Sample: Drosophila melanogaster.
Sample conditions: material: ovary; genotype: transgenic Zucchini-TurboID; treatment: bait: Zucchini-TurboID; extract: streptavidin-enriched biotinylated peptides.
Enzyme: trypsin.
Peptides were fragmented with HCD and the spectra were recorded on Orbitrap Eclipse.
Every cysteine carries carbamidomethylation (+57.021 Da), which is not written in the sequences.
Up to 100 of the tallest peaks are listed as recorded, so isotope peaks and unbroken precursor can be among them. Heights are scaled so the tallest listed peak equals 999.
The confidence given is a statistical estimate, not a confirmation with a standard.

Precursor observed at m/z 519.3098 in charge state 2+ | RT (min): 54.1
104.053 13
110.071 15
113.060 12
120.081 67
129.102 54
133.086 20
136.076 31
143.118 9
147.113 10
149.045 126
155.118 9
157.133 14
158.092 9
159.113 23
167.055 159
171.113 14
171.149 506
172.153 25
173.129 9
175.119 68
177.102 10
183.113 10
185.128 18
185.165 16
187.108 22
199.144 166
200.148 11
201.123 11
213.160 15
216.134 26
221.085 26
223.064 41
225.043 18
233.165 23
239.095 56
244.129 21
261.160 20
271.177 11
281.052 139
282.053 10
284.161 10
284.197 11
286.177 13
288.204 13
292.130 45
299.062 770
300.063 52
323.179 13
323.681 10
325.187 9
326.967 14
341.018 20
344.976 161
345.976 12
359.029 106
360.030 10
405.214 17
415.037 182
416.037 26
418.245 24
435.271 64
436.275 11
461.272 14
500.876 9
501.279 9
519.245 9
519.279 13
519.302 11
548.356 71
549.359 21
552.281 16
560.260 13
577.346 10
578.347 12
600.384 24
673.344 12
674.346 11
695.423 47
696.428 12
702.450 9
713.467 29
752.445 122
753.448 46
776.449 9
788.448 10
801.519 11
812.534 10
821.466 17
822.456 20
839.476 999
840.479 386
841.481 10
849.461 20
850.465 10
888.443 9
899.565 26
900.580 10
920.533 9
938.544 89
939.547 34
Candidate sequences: {"VVSGFIFLR": 0.99}
Mods: none
Elemental formula: C51H80N12O11
Precursor error: -1.8 ppm
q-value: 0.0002
Stretches of unproven order: none
Ion assignments:
| m/z | ion |
|---|---|
| 839.476 | y7 |
| 171.149 | a2 |
| 840.479 | y7 isotope |
| 199.144 | b2 |
| 752.445 | y6 |
| 938.544 | y8 |
| 548.356 | y4 |
| 175.119 | y1 |
| 120.081 | imm F |
| 435.271 | y3 |
| 695.423 | y5 |
| 753.448 | y6 isotope |
| 292.130 | SGF internal |
| 939.547 | y8 isotope |
| 172.153 | a2 isotope |
| 418.245 | y3-NH3 |
| 233.165 | FI-CO internal |
| 244.129 | VSG internal |
| 549.359 | y4 isotope |
| 822.456 | y7-NH3 |
| 261.160 | FI internal |
| 821.466 | y7-H2O |
| 405.214 | SGFI internal |
| 286.177 | b3 |
| 288.204 | y2 |
| 696.428 | y5 isotope |
| 436.275 | y3 isotope |
| 271.177 | y2-NH3 |
| 200.148 | b2 isotope |
| 841.481 | y7 2nd isotope |
| 920.533 | y8-H2O |
| 325.187 | b4-H2O |
| 158.092 | y1-NH3 |
Probably mixed in: SVRGCIVDANMSVLALVVLKKGEK/5 at m/z 518.10, with y1 147.113, b2 187.108, y4 461.272, b5 560.260, b6 673.344, y6 702.450, y7 801.519